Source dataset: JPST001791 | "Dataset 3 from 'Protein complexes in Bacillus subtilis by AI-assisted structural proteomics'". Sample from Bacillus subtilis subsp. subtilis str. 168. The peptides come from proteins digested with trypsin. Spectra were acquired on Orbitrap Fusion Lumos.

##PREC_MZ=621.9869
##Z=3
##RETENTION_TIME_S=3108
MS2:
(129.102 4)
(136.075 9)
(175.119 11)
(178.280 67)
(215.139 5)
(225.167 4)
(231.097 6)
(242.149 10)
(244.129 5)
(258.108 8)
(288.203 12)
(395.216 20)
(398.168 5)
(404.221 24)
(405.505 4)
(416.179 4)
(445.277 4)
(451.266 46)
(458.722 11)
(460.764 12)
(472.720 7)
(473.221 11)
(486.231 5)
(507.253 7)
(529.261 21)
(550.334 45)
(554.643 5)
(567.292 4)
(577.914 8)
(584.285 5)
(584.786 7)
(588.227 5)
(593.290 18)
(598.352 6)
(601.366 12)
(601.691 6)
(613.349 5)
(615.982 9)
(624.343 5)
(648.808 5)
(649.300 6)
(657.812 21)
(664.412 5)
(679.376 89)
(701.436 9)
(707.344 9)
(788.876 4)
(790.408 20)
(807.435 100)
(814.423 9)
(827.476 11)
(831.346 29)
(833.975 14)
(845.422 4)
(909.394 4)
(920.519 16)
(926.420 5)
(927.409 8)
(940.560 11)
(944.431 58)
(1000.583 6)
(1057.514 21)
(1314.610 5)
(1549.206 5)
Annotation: 175.119 -> y1 +R, 288.203 -> y2 +I, 451.266 -> y3 +Y, 550.334 -> y4 +V, 679.376 -> y5 +E, 807.435 -> y6 +Q, 404.221 -> y6^2, 920.519 -> y7 +L, 460.764 -> y7^2, 244.129 -> b2 +DK, 486.231 -> b4 +NQ, 831.346 -> b7 +TED, 416.179 -> b7^2, 944.431 -> b8 +L, 472.720 -> b8^2, 1057.514 -> b9 +L, 529.261 -> b9^2, 593.290 -> b10^2 +Q, 1314.610 -> b11 +E, 657.812 -> b11^2, 707.344 -> b12^2 +V, 788.876 -> b13^2 +Y, 845.422 -> b14^2 +I, 790.408 -> y6-17, 395.216 -> y6-18^2, 926.420 -> b8-18, 927.409 -> b8-17, 584.285 -> b10-18^2, 648.808 -> b11-18^2, 649.300 -> b11-17^2, 615.982 -> precursor-18^3, 231.097 -> internal TE, 242.149 -> internal LQ, 258.108 -> internal QE, 136.075 -> immonium Y, 584.786 -> b10-18^2 iso1
Potential peptides: {"DKNQTEDLLQEVYIR": "99%"}
Elemental formula: C80H130N22O29 | Theoretical neutral mass: 1862.9374 Da | Precursor error: +0.8 ppm | Share of listed intensity explained: 73% | Bonds covered: 10 of 14 | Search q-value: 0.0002 | Protein match: ECF RNA polymerase sigma factor SigX (sigX, P35165) | Residues: 26-40 | Taxon: Bacillus subtilis | Precursor neutral mass: 1862.939 Da | Order taken from the database: D1-K2, N3-Q4, T5-D7